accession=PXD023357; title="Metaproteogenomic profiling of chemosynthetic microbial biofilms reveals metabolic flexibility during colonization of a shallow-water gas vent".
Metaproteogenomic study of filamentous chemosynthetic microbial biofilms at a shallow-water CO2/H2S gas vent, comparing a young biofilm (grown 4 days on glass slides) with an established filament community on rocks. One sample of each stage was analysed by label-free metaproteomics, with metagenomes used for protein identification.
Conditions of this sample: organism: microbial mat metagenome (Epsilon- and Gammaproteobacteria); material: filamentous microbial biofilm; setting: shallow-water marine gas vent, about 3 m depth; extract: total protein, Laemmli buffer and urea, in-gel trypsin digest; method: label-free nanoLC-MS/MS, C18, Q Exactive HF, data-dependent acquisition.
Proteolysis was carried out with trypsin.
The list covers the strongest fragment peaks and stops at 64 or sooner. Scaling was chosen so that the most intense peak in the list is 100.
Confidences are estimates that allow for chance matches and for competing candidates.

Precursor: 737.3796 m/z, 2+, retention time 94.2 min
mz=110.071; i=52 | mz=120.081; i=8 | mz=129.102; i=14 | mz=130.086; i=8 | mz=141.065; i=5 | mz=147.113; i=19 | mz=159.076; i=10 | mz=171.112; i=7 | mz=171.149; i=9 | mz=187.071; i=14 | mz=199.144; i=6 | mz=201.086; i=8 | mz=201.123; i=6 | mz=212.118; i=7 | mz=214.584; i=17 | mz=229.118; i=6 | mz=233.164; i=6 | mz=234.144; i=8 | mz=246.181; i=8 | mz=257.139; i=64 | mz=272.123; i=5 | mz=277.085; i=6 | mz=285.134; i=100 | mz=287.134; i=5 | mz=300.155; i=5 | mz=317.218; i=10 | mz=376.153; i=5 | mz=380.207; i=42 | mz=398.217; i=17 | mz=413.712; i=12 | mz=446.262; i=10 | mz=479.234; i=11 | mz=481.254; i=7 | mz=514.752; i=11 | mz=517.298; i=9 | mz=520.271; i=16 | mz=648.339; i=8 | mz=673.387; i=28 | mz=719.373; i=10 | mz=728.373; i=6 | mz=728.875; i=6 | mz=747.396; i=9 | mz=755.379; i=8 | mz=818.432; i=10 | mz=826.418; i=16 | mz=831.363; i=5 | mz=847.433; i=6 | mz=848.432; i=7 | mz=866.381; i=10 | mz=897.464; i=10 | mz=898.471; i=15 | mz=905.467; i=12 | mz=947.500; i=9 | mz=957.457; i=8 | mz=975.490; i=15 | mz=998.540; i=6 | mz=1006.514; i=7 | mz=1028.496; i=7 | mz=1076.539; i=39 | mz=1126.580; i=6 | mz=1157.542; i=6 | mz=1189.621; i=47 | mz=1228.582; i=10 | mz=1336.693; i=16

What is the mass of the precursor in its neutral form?
1472.745 Da, from (m/z − 1.00728) × 2.

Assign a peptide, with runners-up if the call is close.
HFITGAQAMAEAVK
Confidence: 0.99

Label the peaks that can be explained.
  285.134 b2
  257.139 a2
  110.071 imm H
  1189.621 y12
  380.207 b3-H2O
  1076.539 y11
  147.113 y1
  398.217 b3
  826.418 b8
  1336.693 y13
  975.490 y10
  129.102 y1-H2O
  413.712 b8++
  479.234 b9++
  514.752 b10++
  719.373 y7
  317.218 y3
  446.262 y4
  1228.582 b12
  159.076 internal-TG
  517.298 y5
  755.379 b7
  246.181 y2
  648.339 y6
  120.081 imm F
  201.086 internal-AE
  957.457 b9
  130.086 y1-NH3
  171.112 internal-AV
  481.254 b4-H2O
  1028.496 b10
  1157.542 b11
  728.875 prec-H2O++ iso1
  728.373 prec-H2O++
  847.433 y8
  272.123 internal-AEA
  300.155 internal-EAV
  141.065 internal-TG-H2O

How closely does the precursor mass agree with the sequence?
m/z (calc) = 737.3796; error = 0.0 ppm.

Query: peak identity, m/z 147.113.
For m/z 147.113, the assignment is y1: the last residue (K), charge 1+.

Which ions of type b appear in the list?
b2, b3, b7, b8, b9, b10, b11 and b12.